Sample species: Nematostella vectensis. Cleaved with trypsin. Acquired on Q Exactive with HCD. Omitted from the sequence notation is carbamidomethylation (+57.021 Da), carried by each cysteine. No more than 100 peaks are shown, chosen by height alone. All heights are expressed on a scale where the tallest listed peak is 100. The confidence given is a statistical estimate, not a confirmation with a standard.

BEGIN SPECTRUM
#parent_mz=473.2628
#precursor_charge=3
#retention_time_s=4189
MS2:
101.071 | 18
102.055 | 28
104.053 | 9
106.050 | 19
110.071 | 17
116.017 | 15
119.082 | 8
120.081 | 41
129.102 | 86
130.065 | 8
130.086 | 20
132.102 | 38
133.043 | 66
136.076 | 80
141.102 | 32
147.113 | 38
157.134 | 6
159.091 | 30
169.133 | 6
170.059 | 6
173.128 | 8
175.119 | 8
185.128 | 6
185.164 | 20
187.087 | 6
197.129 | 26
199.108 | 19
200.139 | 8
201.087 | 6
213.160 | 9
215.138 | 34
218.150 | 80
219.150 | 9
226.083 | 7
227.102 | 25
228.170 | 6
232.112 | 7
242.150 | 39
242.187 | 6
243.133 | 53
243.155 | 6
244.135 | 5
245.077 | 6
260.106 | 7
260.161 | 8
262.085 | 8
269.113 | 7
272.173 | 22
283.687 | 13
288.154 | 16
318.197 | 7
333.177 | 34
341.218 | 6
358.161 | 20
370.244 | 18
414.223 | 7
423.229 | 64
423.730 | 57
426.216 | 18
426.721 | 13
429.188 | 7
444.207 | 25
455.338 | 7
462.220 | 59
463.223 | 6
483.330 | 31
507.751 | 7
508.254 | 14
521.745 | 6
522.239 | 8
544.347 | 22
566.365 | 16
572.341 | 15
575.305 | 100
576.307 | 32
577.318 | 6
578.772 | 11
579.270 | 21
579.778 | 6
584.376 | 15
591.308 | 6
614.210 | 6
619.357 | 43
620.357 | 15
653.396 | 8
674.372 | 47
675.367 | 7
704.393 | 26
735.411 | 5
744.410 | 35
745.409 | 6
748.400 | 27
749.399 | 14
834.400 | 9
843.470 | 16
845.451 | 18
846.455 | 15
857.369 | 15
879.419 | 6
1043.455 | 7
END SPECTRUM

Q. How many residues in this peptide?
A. It contains 12 residues.

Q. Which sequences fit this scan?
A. KLQITCVIEDAK
Conf.: 99%

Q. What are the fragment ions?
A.
147.113 y1
218.150 y2
333.177 y3
462.220 y4
575.305 y5
288.154 y5^2
674.372 y6
834.400 y7
242.187 b2
370.244 b3
483.330 b4
584.376 b5
744.410 b6
843.470 b7
129.102 y1-18
130.086 y1-17
200.139 y2-18
444.207 y4-18
566.365 b5-18
283.687 b5-18^2
358.161 internal-IED
101.071 immonium Q
102.055 immonium E
133.043 immonium C(cam)
463.223 y4 isotope
576.307 y5 isotope
745.409 b6 isotope

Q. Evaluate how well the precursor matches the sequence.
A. Taking 473.2622 as the calculated m/z, the error equals +1.4 ppm.

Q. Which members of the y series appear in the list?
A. y1, y2, y3, y4, y5, y6 and y7.